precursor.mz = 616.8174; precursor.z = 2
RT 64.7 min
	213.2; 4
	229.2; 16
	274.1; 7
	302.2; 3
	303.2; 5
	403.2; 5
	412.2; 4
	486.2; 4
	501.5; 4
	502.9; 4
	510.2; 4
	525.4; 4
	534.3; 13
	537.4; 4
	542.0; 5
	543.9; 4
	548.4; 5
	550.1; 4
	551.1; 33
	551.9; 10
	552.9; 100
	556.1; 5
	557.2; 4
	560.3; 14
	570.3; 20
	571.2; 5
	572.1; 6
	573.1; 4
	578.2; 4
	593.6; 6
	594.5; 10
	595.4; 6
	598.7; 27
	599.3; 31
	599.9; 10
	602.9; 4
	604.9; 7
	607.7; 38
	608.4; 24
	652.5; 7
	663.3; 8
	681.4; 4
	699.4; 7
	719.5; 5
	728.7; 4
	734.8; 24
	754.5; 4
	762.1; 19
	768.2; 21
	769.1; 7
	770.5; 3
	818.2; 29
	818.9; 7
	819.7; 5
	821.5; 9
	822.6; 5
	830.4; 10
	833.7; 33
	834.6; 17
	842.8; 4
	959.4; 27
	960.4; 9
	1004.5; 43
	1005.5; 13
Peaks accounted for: 229.2 (y2); 412.2 (b5); 552.9 (y11++); 594.5 (y5); 607.7 (p-H2O++); 821.5 (y8); 822.6 (y8 iso1); 1004.5 (b11); 1005.5 (b11 iso1)
Best candidate: GAPDAGGLEHVPL
Probability: 95%
Modifications: none
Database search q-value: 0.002
Protein match: N-acetylglucosamine-6-sulfatase (GNS, P15586)
Species: Homo sapiens
Observed mass: 1231.620 Da
Residues whose order the peaks leave open: G1-A2, P3-A5, G6-L8, E9-V11, P12-L13

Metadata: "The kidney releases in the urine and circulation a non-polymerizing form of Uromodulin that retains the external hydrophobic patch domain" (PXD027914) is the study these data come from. The sample analysed here came from Homo sapiens. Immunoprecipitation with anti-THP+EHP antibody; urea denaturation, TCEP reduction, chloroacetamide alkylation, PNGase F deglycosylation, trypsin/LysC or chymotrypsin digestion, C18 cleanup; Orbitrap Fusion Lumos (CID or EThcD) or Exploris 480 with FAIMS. Conditions of this sample: method: Orbitrap Fusion Lumos, chymotrypsin digest, CID. Cleaved with chymotrypsin. Fragmentation was done with CID. Low-resolution MS/MS; allow 0.5 m/z on fragment masses.